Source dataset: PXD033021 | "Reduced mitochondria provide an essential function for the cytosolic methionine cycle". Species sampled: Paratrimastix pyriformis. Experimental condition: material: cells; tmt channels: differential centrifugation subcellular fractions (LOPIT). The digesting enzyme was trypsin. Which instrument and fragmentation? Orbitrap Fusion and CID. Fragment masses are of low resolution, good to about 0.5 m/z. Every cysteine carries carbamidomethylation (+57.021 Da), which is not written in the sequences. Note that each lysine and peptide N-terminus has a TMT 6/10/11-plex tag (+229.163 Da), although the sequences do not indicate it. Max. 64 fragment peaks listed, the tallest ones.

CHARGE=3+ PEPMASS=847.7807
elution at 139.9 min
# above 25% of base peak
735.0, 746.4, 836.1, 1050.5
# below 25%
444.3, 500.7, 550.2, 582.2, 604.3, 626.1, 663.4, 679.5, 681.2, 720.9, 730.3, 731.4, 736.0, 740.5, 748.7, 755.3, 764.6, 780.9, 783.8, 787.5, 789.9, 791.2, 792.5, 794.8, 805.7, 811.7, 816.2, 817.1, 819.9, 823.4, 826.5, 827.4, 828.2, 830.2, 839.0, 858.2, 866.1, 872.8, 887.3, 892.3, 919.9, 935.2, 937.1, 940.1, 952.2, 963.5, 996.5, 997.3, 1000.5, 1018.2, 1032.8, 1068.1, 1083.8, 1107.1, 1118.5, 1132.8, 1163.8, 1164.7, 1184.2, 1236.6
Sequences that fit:
1. QFVGPEIYSQLSATQLM[Oxidation]DLR | almost certain
Mods: oxidation on M17; Elemental formula: C110[13C]4H182N27[15N]O35S; Monoisotopic mass: 2540.3148 Da; Share of listed intensity explained: 34%; Neutral mass: 2540.320 Da; Order not fixed by the main ion series: Q1-V3, G4-E6, Y8-L11, A13-Q15, M17-L19
What each peak is: 550.2 (y4), 582.2 (y10^2 or b8^2), 604.3 (b3), 663.4 (y5), 740.5 (b5-H2O), 746.4 (b11^2), 780.9 (b12-H2O^2), 789.9 (b12^2), 887.3 (b6), 892.3 (y7 or y15^2), 940.1 (b15^2), 963.5 (y8), 996.5 (b16^2), 1000.5 (b7), 1050.5 (y9), 1118.5 (b18-H2O^2), 1184.2 (b19^2)